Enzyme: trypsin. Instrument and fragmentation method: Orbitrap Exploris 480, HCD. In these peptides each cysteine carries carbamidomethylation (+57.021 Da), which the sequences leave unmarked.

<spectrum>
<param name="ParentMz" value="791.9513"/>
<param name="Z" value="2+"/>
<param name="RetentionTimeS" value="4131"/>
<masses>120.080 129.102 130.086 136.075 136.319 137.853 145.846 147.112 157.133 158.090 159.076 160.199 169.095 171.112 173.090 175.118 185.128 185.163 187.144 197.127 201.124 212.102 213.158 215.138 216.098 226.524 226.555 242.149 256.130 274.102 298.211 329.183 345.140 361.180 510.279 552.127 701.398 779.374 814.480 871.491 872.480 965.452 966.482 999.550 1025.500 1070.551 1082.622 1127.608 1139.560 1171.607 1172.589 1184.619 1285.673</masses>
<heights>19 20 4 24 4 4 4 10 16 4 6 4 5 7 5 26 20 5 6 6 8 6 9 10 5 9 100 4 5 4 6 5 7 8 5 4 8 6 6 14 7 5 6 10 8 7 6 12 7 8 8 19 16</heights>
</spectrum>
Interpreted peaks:
175.118: y1+ +R
361.180: y3+ +GE
701.398: y7+
814.480: y8+ +L
871.491: y9+ +G
999.550: y10+ +Q
1127.608: y12+ +GA
1184.619: y13+ +G
1285.673: y14+ +T
185.128: b2+ +AI
298.211: b3+ +I
158.090: y1-NH3+
157.133: a2+
216.098: internal TGG
242.149: internal LGA
Putative peptide: AIITGGAQGLGAVIGER
Estimated confidence: 0.99
Runners-up: n/a
Calculated mass: 1581.8839 Da
Cleavages seen: 10 of 16
Measured neutral mass: 1581.888 Da